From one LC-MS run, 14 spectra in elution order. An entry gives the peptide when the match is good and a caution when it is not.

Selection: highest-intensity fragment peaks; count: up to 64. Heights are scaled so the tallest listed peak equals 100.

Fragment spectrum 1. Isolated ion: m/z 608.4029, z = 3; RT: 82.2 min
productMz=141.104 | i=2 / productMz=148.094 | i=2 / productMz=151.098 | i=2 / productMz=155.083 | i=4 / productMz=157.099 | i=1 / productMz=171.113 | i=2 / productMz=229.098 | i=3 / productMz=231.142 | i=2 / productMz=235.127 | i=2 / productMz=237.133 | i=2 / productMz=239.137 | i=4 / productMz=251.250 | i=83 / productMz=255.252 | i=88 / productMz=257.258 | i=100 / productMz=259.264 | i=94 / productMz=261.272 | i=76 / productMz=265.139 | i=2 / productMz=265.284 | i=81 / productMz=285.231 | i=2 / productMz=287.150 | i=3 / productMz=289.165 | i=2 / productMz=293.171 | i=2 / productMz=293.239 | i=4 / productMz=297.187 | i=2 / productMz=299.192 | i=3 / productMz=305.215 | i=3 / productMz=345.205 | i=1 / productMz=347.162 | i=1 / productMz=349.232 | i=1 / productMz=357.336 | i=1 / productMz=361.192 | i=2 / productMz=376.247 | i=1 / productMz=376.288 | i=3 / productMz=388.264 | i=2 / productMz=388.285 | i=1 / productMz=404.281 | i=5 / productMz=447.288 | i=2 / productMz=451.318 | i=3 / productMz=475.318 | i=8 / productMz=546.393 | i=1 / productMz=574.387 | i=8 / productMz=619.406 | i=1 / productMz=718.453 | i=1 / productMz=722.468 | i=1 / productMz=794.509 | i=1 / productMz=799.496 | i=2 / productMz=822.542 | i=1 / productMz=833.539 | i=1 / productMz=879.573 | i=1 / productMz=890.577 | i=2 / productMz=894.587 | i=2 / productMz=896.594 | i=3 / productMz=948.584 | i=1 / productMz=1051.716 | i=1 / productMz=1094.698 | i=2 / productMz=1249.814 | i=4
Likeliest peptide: (tmtpro)-VAVPTPAK(tmtpro)K(tmtpro)
Assignment confidence: highly likely
Chemical formula: C66[13C]21H150N14[15N]6O20
Fragment assignments: tag ion 305.215, a1 376.288, b1 404.281, y1 451.318, b2 475.318, a3 546.393, b3 574.387, y4 1051.716, y6 1249.814

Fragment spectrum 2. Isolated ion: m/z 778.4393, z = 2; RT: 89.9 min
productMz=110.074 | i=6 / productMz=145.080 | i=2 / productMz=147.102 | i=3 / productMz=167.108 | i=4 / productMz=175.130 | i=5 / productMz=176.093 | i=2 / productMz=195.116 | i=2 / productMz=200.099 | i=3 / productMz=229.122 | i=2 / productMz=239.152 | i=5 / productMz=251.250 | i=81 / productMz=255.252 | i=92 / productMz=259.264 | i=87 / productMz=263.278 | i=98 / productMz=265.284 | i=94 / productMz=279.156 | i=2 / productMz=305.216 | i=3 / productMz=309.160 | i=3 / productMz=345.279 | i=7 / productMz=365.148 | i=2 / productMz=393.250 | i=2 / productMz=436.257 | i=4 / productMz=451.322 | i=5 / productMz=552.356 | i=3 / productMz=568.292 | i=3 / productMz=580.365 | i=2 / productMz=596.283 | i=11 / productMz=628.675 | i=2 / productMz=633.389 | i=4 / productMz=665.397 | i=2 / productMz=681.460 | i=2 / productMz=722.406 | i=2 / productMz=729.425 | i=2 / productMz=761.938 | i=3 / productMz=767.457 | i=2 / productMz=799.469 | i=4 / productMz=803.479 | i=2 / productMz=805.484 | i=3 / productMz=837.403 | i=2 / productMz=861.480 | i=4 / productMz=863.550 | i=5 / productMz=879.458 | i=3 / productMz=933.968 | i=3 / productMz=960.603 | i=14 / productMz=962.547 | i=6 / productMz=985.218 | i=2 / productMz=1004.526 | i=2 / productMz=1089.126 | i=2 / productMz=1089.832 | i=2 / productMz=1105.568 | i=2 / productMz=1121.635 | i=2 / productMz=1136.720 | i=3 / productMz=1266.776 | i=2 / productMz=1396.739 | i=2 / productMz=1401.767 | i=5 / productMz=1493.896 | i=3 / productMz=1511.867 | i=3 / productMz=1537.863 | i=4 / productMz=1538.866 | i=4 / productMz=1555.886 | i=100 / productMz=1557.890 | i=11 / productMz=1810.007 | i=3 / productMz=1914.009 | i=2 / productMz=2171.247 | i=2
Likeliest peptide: (tmtpro)-MC(cam)PPLTTK(tmtpro)
Assignment confidence: highly likely
Chemical formula: C56[13C]14H120N12[15N]4O18S2
Fragment assignments: tag ion 305.216, b1 436.257, y1 451.322, a2 568.292, b2 596.283, y5 863.550, y6 960.603, b6 1004.526, b7 1105.568, prec 1555.886

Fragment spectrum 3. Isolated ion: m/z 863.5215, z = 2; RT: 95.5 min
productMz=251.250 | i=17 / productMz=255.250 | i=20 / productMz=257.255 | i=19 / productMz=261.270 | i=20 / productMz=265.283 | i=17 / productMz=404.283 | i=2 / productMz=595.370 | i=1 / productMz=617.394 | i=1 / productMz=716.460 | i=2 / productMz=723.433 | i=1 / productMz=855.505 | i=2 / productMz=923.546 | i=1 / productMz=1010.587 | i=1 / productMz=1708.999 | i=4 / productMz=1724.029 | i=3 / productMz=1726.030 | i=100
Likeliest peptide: (tmtpro)-VVNVSSLQGSK(tmtpro)
Assignment confidence: highly likely
Chemical formula: C63[13C]14H134N16[15N]4O23
Fragment assignments: b1 404.283, y3 595.370, b3 617.394, b4 716.460, y4 723.433, y6 923.546, y7 1010.587, prec 1726.030

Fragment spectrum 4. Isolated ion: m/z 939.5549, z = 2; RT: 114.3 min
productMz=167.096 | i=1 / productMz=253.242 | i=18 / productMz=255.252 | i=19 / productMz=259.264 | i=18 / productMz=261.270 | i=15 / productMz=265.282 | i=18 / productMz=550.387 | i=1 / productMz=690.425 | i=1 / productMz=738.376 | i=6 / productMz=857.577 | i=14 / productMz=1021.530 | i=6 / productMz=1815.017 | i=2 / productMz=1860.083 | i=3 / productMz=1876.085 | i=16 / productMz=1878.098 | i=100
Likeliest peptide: (tmtpro)-SSQMPSVPPLVK(tmtpro)
Assignment confidence: highly likely
Chemical formula: C72[13C]14H146N16[15N]4O23S
Fragment assignments: y2 550.387, b4 738.376, y5 857.577, b7 1021.530, prec 1878.098

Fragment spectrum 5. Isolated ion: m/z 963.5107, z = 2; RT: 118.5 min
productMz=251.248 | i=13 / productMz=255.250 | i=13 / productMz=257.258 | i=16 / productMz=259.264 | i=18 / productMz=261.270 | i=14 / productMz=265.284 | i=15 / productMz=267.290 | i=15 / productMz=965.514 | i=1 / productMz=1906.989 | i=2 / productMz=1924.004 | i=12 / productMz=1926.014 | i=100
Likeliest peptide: (tmtpro)-SYC(cam)TMIQGMVK(tmtpro)
Assignment confidence: about even
Fragment assignments: prec 1926.014

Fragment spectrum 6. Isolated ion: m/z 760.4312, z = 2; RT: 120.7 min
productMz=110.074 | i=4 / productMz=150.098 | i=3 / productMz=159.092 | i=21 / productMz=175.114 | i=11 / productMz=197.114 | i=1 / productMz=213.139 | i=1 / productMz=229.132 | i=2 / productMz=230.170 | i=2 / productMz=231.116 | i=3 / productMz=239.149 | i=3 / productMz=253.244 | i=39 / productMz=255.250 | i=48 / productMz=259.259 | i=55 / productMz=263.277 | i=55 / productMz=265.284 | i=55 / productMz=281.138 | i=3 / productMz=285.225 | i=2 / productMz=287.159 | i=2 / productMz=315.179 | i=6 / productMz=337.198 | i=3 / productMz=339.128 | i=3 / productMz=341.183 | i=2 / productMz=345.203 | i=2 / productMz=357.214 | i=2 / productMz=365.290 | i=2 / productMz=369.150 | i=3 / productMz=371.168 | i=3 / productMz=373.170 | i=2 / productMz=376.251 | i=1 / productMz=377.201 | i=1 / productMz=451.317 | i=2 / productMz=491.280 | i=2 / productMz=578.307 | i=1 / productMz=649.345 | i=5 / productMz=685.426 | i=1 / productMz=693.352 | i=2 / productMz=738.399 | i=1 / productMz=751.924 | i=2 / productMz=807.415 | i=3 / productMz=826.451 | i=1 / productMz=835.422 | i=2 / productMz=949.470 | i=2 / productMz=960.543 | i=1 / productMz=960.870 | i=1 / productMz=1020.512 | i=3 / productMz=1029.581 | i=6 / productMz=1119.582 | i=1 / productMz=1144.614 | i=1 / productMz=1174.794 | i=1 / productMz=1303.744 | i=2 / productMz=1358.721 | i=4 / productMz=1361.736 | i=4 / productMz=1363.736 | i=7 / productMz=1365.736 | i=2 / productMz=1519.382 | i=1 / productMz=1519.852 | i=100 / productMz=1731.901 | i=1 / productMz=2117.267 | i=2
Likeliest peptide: (tmtpro)-ADSAWNAVLLR
Assignment confidence: highly likely
Chemical formula: C62[13C]7H111N17[15N]2O19
Fragment assignments: immonium W 159.092, b1 376.251, b2 491.280, b3 578.307, b4 649.345, y6 685.426, prec-NH3++ 751.924, b5 835.422, b6 949.470, b7 1020.512, y9 1029.581, b8 1119.582, y10 1144.614, prec 1519.852

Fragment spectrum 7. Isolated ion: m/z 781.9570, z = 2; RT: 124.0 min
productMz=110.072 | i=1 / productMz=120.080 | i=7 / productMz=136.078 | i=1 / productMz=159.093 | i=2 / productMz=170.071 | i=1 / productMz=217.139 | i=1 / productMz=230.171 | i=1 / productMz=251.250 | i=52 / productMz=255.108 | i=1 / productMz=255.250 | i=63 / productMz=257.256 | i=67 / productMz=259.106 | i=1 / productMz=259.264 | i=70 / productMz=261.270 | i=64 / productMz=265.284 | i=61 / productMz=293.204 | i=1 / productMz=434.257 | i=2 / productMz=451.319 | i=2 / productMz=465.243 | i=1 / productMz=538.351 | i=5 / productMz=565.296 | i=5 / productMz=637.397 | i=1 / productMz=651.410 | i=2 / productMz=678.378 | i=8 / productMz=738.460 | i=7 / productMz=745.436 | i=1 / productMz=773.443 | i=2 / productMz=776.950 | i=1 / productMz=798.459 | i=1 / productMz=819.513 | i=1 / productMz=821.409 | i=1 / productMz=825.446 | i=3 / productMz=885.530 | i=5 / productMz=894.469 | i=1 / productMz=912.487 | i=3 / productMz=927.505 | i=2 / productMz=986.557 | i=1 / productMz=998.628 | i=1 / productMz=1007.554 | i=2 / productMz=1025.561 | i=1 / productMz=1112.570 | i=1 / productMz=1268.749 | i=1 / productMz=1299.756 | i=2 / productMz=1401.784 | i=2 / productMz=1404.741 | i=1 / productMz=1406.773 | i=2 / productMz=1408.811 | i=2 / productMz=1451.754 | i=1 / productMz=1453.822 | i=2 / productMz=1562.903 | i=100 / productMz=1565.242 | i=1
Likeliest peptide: (tmtpro)-EMIFSISK(tmtpro)
Assignment confidence: highly likely
Chemical formula: C59[13C]14H121N11[15N]4O19S
Fragment assignments: immonium F 120.080, b1 434.257, y1 451.319, y2 538.351, b2 565.296, b3 678.378, y4 738.460, prec-NH3++ 773.443, b4 825.446, y5 885.530, b5-H2O 894.469, b5 912.487, y6 998.628, b6-H2O 1007.554, b6 1025.561, prec 1562.903

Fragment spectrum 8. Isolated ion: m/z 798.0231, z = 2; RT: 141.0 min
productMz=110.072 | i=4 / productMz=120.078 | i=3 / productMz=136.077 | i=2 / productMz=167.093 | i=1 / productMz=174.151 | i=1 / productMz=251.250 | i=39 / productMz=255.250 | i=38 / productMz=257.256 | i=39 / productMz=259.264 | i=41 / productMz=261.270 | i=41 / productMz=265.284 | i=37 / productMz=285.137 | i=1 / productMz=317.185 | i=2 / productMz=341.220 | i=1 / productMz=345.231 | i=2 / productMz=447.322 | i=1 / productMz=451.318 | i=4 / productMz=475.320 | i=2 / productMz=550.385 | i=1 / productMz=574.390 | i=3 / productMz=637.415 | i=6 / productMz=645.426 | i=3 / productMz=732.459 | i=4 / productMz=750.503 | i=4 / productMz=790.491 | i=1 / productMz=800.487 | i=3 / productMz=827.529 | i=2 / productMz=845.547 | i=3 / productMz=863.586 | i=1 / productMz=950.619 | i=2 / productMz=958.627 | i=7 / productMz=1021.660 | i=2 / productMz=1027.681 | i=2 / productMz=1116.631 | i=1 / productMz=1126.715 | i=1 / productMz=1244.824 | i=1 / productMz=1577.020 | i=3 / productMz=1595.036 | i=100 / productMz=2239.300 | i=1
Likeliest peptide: (tmtpro)-GLVASLISVK(tmtpro)
Assignment confidence: highly likely
Chemical formula: C61[13C]14H133N13[15N]4O19
Fragment assignments: a2 447.322, y1 451.318, b2 475.320, y2 550.385, b3 574.390, y3 637.415, b4 645.426, b5 732.459, y4 750.503, b6-H2O 827.529, b6 845.547, y5 863.586, y6 950.619, b7 958.627, y7 1021.660, b9-H2O 1126.715, prec 1595.036

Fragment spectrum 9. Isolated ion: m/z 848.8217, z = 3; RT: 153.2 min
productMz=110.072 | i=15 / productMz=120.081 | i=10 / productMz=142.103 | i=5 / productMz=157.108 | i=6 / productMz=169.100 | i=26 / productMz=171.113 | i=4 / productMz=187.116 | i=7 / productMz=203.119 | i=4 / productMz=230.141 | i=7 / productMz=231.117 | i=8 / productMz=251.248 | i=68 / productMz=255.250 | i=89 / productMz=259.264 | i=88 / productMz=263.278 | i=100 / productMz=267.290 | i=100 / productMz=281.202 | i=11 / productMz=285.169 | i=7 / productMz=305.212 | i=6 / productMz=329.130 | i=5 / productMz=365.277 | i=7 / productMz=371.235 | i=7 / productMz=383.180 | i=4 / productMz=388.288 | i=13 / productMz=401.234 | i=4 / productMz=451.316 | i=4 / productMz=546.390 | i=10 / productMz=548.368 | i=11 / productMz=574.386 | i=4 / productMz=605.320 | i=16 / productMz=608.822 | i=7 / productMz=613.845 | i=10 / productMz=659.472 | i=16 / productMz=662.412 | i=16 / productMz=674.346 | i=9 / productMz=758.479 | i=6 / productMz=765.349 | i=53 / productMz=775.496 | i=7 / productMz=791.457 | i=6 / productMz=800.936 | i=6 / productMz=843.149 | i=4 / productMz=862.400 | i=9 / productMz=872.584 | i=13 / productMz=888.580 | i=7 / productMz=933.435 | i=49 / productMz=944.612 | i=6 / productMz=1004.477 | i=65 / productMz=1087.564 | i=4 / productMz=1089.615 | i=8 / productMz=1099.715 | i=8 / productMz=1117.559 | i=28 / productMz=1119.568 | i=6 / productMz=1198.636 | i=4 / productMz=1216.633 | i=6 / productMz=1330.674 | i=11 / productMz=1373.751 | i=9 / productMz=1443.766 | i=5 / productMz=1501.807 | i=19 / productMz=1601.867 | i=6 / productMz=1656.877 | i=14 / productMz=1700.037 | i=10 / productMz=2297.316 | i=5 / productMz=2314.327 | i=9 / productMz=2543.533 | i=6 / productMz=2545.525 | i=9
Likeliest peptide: (tmtpro)-EFPLLGQHFQVPISVPK(tmtpro)
Assignment confidence: highly likely
Chemical formula: C109[13C]14H192N24[15N]4O29
Fragment assignments: immonium H 110.072, immonium F 120.081, tag ion 305.212, y1 451.316, y2 548.368, b8-NH3++ 605.320, b8++ 613.845, b4 791.457, b11++ 800.936, prec-NH3+++ 843.149, y6 944.612, b7 1089.615, b9 1373.751, b10 1501.807

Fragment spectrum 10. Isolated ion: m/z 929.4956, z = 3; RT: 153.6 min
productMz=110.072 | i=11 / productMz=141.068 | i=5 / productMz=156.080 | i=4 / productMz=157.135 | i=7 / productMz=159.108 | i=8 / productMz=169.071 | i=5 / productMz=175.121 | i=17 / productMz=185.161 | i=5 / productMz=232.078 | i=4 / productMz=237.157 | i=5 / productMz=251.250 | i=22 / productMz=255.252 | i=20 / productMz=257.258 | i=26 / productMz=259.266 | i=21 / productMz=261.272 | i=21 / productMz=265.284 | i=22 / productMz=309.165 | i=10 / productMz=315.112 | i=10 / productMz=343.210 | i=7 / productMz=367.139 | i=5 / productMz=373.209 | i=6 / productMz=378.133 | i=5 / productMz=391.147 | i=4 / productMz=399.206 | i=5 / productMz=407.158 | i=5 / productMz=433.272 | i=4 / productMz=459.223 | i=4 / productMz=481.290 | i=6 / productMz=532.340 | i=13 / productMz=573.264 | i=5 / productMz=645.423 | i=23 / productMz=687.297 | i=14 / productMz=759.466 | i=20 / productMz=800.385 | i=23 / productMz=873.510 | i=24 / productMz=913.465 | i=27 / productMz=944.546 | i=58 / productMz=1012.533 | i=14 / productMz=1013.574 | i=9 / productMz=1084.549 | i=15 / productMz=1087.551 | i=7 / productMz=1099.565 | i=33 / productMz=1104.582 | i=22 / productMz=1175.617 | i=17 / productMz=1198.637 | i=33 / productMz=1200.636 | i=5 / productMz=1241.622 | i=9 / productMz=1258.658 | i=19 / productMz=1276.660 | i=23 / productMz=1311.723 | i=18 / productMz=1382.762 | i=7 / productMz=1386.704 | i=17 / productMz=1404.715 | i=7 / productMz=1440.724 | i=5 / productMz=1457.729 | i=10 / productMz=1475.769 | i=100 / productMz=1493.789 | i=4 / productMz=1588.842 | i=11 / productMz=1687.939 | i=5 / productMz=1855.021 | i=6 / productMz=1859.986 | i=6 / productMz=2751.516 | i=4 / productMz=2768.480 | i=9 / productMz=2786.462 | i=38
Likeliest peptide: (tmtpro)-QVINNAC(cam)ATQAIVSVLLNC(cam)THR
Assignment confidence: almost certain
Chemical formula: C111[13C]7H201N35[15N]2O36S2
Fragment assignments: immonium H 110.072, y1 175.121, b1 433.272, b2 532.340, y4 573.264, b3 645.423, y5 687.297, b4 759.466, y6 800.385, b5 873.510, y7 913.465, b6 944.546, y8 1012.533, b7-NH3 1087.551, y9 1099.565, b7 1104.582, b8 1175.617, y10 1198.637, b9-H2O 1258.658, b9 1276.660, y11 1311.723, y12 1382.762, b10-H2O 1386.704, b10 1404.715, b11-H2O 1457.729, b11 1475.769, y13-NH3 1493.789, b12 1588.842, prec 2786.462

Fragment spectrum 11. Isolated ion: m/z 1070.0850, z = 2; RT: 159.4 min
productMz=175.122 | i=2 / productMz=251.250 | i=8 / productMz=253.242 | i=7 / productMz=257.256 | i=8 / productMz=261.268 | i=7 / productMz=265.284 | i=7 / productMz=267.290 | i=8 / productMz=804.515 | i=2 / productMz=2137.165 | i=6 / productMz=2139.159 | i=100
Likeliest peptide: (tmtpro)-TLATLPGMDLQYVAWR
Assignment confidence: about even
Fragment assignments: y1 175.122, b5 804.515, prec 2139.159

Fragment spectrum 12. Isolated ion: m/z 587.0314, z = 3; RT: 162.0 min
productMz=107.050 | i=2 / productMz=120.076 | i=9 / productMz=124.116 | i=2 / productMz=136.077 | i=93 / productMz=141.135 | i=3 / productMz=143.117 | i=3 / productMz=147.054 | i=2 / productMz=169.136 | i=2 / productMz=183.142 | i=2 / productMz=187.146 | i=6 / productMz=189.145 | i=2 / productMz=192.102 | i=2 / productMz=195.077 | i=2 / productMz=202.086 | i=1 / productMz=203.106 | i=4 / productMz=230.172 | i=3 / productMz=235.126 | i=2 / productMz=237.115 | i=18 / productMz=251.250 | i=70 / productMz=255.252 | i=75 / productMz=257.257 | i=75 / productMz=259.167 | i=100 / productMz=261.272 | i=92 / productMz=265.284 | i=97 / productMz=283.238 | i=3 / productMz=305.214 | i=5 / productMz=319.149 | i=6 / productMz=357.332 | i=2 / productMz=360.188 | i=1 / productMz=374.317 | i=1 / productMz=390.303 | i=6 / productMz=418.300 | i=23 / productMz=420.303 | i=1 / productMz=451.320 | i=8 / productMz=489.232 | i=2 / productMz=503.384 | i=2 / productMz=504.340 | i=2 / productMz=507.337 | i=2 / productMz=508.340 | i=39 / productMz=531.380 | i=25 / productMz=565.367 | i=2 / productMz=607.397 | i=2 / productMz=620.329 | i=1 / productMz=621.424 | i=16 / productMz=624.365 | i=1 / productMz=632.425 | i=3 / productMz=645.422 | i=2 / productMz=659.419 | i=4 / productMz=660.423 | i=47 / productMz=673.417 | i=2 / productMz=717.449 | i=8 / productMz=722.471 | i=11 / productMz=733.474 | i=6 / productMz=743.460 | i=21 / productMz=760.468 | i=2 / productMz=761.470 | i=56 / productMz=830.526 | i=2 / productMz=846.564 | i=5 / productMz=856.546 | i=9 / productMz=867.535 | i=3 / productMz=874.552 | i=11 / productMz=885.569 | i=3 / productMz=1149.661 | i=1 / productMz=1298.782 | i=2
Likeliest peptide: (tmtpro)-ILETLYTLGK(tmtpro)
Assignment confidence: almost certain
Chemical formula: C70[13C]14H141N13[15N]4O22
Fragment assignments: immonium Y 136.077, tag ion 305.214, a1 390.303, b1 418.300, y1 451.320, a2 503.384, y2 508.340, b2 531.380, y3 621.424, a3 632.425, b3 660.423, y4 722.471, a4 733.474, b4-H2O 743.460, b4 761.470, a5 846.564, b5-H2O 856.546, b5 874.552

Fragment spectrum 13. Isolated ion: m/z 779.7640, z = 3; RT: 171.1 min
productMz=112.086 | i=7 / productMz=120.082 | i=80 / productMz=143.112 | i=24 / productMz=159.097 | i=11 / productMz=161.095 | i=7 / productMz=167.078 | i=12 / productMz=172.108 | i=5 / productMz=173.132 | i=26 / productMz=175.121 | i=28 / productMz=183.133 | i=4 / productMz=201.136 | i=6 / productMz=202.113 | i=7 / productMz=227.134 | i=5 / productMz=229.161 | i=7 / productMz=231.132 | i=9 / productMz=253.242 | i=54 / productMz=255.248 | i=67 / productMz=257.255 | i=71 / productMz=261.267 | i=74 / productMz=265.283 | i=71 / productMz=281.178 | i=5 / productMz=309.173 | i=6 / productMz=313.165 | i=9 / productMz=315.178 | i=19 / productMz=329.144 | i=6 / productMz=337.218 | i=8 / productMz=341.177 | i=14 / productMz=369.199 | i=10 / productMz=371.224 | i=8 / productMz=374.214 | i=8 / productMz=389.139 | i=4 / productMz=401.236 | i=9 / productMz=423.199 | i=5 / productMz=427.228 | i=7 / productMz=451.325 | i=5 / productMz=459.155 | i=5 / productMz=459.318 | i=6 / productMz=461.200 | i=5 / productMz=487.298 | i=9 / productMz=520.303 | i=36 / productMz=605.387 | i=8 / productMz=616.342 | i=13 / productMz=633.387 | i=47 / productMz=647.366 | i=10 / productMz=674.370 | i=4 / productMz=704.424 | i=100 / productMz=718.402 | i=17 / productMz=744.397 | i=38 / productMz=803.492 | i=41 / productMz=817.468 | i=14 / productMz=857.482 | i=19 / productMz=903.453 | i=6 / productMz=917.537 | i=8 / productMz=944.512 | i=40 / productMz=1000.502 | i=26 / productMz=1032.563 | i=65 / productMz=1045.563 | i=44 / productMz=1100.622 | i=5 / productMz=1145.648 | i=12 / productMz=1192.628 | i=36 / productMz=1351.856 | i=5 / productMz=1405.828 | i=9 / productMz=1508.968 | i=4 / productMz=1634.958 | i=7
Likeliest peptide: (tmtpro)-SQLAVNDIFTSLQEIAGAR
Assignment confidence: almost certain
Chemical formula: C96[13C]7H170N26[15N]2O33
Fragment assignments: immonium R-NH3 112.086, immonium F 120.082, y1 175.121, int(VND) 329.144, y4 374.214, y5 487.298, b2 520.303, a3 605.387, y6 616.342, b3 633.387, b4 704.424, y7 744.397, b5 803.492, y8 857.482, b6 917.537, y9 944.512, b7 1032.563, y10 1045.563, b8 1145.648, y11 1192.628

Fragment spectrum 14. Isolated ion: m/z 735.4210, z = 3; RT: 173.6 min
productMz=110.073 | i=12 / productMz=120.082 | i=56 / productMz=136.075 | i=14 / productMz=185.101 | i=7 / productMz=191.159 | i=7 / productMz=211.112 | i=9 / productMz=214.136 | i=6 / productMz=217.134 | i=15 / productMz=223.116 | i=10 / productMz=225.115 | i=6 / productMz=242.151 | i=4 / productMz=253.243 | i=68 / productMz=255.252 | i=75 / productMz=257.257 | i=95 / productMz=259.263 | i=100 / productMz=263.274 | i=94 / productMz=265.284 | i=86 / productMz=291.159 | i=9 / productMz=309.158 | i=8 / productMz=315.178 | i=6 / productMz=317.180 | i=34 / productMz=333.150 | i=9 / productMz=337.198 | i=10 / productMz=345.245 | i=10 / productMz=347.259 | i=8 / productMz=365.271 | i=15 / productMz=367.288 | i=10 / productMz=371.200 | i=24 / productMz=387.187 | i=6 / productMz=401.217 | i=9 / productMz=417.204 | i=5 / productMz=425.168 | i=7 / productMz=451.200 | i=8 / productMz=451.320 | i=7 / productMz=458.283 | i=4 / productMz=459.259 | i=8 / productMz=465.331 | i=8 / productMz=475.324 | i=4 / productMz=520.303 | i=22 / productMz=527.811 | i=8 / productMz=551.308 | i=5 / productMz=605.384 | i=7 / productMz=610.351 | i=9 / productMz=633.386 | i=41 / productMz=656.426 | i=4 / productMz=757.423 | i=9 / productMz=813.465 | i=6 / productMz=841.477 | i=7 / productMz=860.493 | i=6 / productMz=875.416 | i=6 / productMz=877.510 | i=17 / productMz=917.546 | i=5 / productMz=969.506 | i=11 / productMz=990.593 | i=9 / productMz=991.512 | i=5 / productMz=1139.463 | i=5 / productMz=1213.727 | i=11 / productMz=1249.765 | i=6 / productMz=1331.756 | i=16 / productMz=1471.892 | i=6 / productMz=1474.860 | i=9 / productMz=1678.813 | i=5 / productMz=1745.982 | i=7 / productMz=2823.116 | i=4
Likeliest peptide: (tmtpro)-GIDQC(cam)IPLFVQLVLER
Assignment confidence: about even
Fragment assignments: immonium F 120.082, b2 475.324, b6 991.512, y10 1213.727

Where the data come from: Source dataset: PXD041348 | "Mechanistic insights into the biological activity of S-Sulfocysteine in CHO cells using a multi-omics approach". The biological material was derived from Cricetulus griseus. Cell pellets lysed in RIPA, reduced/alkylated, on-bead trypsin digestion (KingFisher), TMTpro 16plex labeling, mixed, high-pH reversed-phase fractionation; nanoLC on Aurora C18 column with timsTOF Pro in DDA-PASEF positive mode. Sample conditions: run type: fraction series; strain: CHO-K1 GS; material: cells; extract: tryptic peptides, high pH reversed-phase fraction; fraction: fraction 4. Proteins were cut into peptides with trypsin. Instrument | timsTOF Pro.